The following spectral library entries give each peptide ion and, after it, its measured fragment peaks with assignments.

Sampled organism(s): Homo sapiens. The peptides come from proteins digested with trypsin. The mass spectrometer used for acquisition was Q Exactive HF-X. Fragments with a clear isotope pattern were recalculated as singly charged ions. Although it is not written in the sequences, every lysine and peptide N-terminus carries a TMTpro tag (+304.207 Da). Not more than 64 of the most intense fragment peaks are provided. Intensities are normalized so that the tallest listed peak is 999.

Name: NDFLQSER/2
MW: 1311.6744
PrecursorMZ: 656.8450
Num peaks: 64
110.072 132
112.088 75 imm R-NH3
115.087 55
116.071 59
120.081 135 imm F
158.093 122 y1-NH3
175.119 543 y1
209.852 82
217.082 46
230.171 294
232.177 59
233.180 112
242.150 38
269.125 47
272.172 45
304.162 59 y2
305.215 203 cleaved tag
310.271 43
316.284 42
323.225 130
348.258 47
374.168 49 y3-NH3
376.252 60
377.146 47
388.289 61
391.194 64 y3
419.260 45 b1
424.786 43
433.273 72
451.321 269
452.285 75
460.346 170
464.354 215
502.225 40 y4-NH3
519.253 43 y4
534.286 228 b2
534.322 58
547.372 45
548.374 292
562.317 133
566.347 65
632.339 56 y5
633.300 40
675.403 37
676.406 69
681.354 224 b3
687.430 47
738.413 61
747.438 41
766.405 122
779.406 662 y6
794.440 123 b4
862.464 77
894.434 62 y7
1008.569 40
1080.511 47
1134.524 195
1139.540 349
1151.544 718
1151.642 198
1157.563 999
1157.658 373
1312.683 247 parent
1312.778 134
ID confidence: 0.99